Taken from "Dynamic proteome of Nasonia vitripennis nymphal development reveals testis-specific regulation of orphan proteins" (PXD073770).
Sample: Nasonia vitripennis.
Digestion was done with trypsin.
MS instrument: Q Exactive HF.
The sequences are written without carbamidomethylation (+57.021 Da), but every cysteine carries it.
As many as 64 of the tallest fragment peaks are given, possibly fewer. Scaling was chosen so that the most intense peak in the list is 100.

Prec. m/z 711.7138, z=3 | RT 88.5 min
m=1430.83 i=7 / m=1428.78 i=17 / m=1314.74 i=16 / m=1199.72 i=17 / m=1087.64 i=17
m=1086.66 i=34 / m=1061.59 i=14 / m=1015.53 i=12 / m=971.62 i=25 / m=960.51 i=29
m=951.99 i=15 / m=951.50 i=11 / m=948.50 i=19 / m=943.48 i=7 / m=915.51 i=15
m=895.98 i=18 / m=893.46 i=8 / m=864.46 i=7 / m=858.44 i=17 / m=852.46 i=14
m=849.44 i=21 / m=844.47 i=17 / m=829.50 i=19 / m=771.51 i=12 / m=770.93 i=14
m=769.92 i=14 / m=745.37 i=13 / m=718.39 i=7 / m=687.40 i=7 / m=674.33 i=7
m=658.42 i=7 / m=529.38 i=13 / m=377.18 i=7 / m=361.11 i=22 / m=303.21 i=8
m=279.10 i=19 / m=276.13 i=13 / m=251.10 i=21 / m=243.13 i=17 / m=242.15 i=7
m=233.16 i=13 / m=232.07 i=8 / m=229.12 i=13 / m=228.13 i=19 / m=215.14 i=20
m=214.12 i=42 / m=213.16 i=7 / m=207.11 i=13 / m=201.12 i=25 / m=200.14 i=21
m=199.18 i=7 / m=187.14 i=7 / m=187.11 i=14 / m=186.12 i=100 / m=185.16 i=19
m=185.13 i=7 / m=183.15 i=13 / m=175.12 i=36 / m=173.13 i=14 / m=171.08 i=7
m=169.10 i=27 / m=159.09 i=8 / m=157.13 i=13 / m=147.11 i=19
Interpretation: NVESFQNDIDSLLELIKR, 99%
Molecular formula: C93H153N25O32 | Error: +3.9 ppm | Explained intensity: 52% | Precursor neutral mass: 2132.120 Da
Annotated peaks: 186.12 is a2 | 214.12 is b2 | 175.12 is y1 | 1086.66 is y9 | 960.51 is y16(2+) | 971.62 is y8 | 201.12 is int SL | 200.14 is y3-17(2+) | 215.14 is int LE-28 | 895.98 is y15(2+) | 1428.78 is y12 | 1199.72 is y10 | 243.13 is int LE | 1314.74 is y11 | 951.99 is y16-17(2+) | 852.46 is y14(2+) | 173.13 is int SL-28 | 769.92 is y13-18(2+) | 276.13 is int FQ | 229.12 is int VE | 529.38 is y4 | 771.51 is y6 | 951.50 is y16-18(2+) | 303.21 is y2 | 658.42 is y5